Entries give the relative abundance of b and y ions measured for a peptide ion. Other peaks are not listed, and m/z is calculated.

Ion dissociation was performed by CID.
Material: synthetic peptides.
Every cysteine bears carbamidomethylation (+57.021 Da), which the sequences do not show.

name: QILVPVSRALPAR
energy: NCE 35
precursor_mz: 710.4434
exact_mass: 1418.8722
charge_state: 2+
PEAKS
242.150,25 (b2) / 246.156,1 (y2) / 342.219,9 (y6++) / 343.209,34 (y3) / 355.234,69 (b3)
435.269,8 (y8++) / 447.282,6 (b8++) / 454.302,16 (b4) / 456.293,26 (y4) / 483.796,37 (y9++)
527.330,28 (y5) / 533.330,32 (y10++) / 539.343,14 (b10++) / 551.355,10 (b5) / 587.869,44 (b11++)
589.872,49 (y11++) / 623.388,14 (b12++) / 646.414,41 (y12++) / 650.424,12 (b6) / 683.431,25 (y6)
737.456,4 (b7) / 770.463,10 (y7) / 869.532,8 (y8) / 893.557,19 (b8) / 964.594,16 (b9)
966.584,100 (y9) / 1065.653,22 (y10) / 1077.678,50 (b10) / 1174.731,7 (b11) / 1178.737,14 (y11)
1245.768,97 (b12) / 1291.821,8 (y12)
END

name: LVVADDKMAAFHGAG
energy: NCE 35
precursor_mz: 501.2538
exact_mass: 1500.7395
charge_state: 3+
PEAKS
147.076,1 (y2) / 171.082,1 (y4++) / 204.098,1 (y3) / 213.160,15 (b2) / 280.135,1 (y6++)
312.228,3 (b3) / 315.653,1 (y7++) / 341.157,1 (y4) / 371.211,1 (b7++) / 381.174,1 (y8++)
383.265,1 (b4) / 436.731,1 (b8++) / 445.221,1 (y9++) / 472.250,4 (b9++) / 488.225,2 (y5)
507.768,1 (b10++) / 559.262,3 (y6) / 560.248,5 (y11++) / 581.302,1 (b11++) / 595.767,21 (y12++)
613.319,1 (b6) / 630.299,3 (y7) / 645.301,100 (y13++) / 649.832,1 (b12++) / 678.342,1 (b13++)
694.835,7 (y14++) / 713.861,3 (b14++) / 741.414,1 (b7) / 761.340,1 (y8) / 872.455,1 (b8)
889.435,1 (y9) / 943.492,1 (b9) / 1004.462,1 (y10) / 1014.529,1 (b10) / 1119.489,1 (y11)
1161.597,1 (b11)
END

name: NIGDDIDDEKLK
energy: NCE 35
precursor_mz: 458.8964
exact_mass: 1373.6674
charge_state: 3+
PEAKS
147.113,1 (y1) / 194.650,1 (y3++) / 228.134,7 (b2) / 259.171,1 (y4++) / 260.197,1 (y2)
285.156,1 (b3) / 316.684,1 (y5++) / 374.198,1 (y6++) / 388.292,1 (y3) / 400.183,1 (b4)
430.740,3 (y7++) / 488.253,1 (y8++) / 515.210,1 (b5) / 517.334,1 (y4) / 545.767,1 (y9++)
558.246,1 (b10++) / 574.278,100 (y10++) / 614.788,1 (b11++) / 628.294,1 (b6) / 630.820,2 (y11++)
632.361,1 (y5) / 743.321,1 (b7) / 747.388,1 (y6) / 858.348,1 (b8) / 860.472,1 (y7)
975.499,1 (y8) / 987.390,1 (b9) / 1115.485,1 (b10)
END

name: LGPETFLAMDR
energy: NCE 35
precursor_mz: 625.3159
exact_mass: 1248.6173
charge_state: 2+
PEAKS
175.119,1 (y1) / 268.166,1 (b3) / 290.146,2 (y2) / 397.208,3 (b4) / 421.186,9 (y3)
427.215,1 (y7++) / 492.223,18 (y4) / 498.256,2 (b5) / 540.263,100 (y9++) / 568.774,8 (y10++)
605.308,15 (y5) / 645.324,4 (b6) / 752.376,18 (y6) / 758.408,6 (b7) / 829.445,5 (b8)
853.424,17 (y7) / 960.486,2 (b9) / 982.466,2 (y8) / 1075.513,2 (b10) / 1079.519,2 (y9)
1136.541,3 (y10)
END

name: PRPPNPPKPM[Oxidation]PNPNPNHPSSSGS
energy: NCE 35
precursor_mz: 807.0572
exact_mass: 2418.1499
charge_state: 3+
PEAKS
254.161,8 (b2) / 330.185,1 (b6++) / 337.135,2 (y4) / 378.711,1 (b7++) / 424.167,1 (y5)
435.191,1 (y9++) / 442.759,2 (b8++) / 491.285,1 (b9++) / 492.212,1 (y10++) / 521.220,40 (y6)
540.739,3 (y11++) / 562.310,16 (b5) / 564.803,4 (b10++) / 613.329,1 (b11++) / 646.287,5 (y13++)
658.279,4 (y7) / 659.362,3 (b6) / 670.351,16 (b12++) / 718.877,4 (b13++) / 719.804,8 (y14++)
756.415,2 (b7) / 768.331,10 (y15++) / 772.322,12 (y8) / 775.898,23 (b14++) / 824.425,1 (b15++)
832.378,1 (y16++) / 869.375,14 (y9) / 881.446,8 (b16++) / 884.510,22 (b8) / 929.431,9 (y18++)
949.976,100 (b17++) / 981.563,1 (b9) / 983.418,1 (y10) / 986.453,2 (y19++) / 998.502,1 (b18++)
1034.979,2 (y20++) / 1042.018,1 (b19++) / 1080.470,19 (y11) / 1083.505,35 (y21++) / 1085.534,1 (b20++)
1128.598,3 (b10) / 1157.561,1 (b22++) / 1194.513,1 (y12) / 1225.651,1 (b11) / 1291.566,10 (y13)
1339.694,1 (b12) / 1438.602,1 (y14) / 1535.654,1 (y15) / 1647.842,1 (b15) / 1857.855,1 (y18)
END

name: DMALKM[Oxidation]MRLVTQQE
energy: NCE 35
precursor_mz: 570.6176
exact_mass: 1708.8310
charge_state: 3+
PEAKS
247.075,7 (b2) / 276.119,6 (y2) / 280.149,1 (b5++) / 318.112,4 (b3) / 404.178,3 (y3)
419.187,3 (b7++) / 431.196,4 (b4) / 437.243,7 (y7++) / 497.238,10 (b8++) / 505.225,15 (y4)
559.291,25 (b5) / 576.281,2 (y9++) / 603.314,18 (b10++) / 604.294,42 (y5) / 640.328,7 (y10++)
653.838,12 (b11++) / 696.871,7 (y11++) / 706.326,4 (b6) / 717.867,47 (b12++) / 732.389,40 (y12++)
781.896,100 (b13++) / 797.909,2 (y13++) / 837.367,8 (b7) / 873.479,4 (y7) / 993.468,5 (b8)
1004.519,1 (y8) / 1106.552,1 (b9) / 1151.555,1 (y9) / 1205.620,1 (b10) / 1279.650,1 (y10)
1306.668,1 (b11) / 1434.727,1 (b12)
END

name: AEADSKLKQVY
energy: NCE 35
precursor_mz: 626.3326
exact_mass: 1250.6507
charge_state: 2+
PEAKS
182.081,8 (y1) / 201.087,33 (b2) / 272.124,10 (b3) / 281.150,24 (y2) / 358.185,1 (b7++)
387.151,16 (b4) / 389.745,1 (y6++) / 409.208,9 (y3) / 422.232,3 (b8++) / 433.261,22 (y7++)
474.183,12 (b5) / 486.261,28 (b9++) / 490.774,15 (y8++) / 526.293,100 (y9++) / 535.796,88 (b10++)
537.303,29 (y4) / 590.814,14 (y10++) / 602.278,14 (b6) / 650.387,22 (y5) / 715.362,32 (b7)
778.482,13 (y6) / 843.457,35 (b8) / 865.514,36 (y7) / 971.516,34 (b9) / 980.541,14 (y8)
1051.578,24 (y9) / 1070.584,6 (b10) / 1180.621,1 (y10)
END

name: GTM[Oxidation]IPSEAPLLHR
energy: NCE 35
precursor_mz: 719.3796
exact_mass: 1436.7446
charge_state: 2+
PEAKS
306.112,15 (b3) / 312.178,5 (y2) / 419.196,8 (b4) / 425.262,5 (y3) / 510.285,8 (y9++)
516.249,3 (b5) / 538.346,2 (y4) / 566.827,3 (y10++) / 603.281,6 (b6) / 632.324,2 (b12++)
635.399,15 (y5) / 640.345,11 (y11++) / 690.869,11 (y12++) / 706.436,11 (y6) / 732.323,4 (b7)
803.360,5 (b8) / 835.478,3 (y7) / 900.413,2 (b9) / 922.510,6 (y8) / 1013.497,2 (b10)
1019.563,100 (y9) / 1126.581,3 (b11) / 1132.647,4 (y10) / 1263.640,3 (b12)
END

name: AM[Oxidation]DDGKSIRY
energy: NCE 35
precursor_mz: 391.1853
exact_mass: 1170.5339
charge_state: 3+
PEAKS
182.081,26 (y1) / 219.080,9 (b2) / 226.137,3 (y3++) / 269.653,8 (y4++) / 334.107,11 (b3)
338.182,13 (y2) / 361.145,6 (b7++) / 362.211,100 (y6++) / 419.725,17 (y7++) / 449.134,36 (b4)
451.266,9 (y3) / 477.238,75 (y8++) / 506.155,9 (b5) / 538.298,41 (y4) / 550.756,71 (y9++)
634.250,1 (b6) / 666.393,1 (y5) / 721.282,1 (b7) / 723.415,1 (y6) / 838.442,1 (y7)
END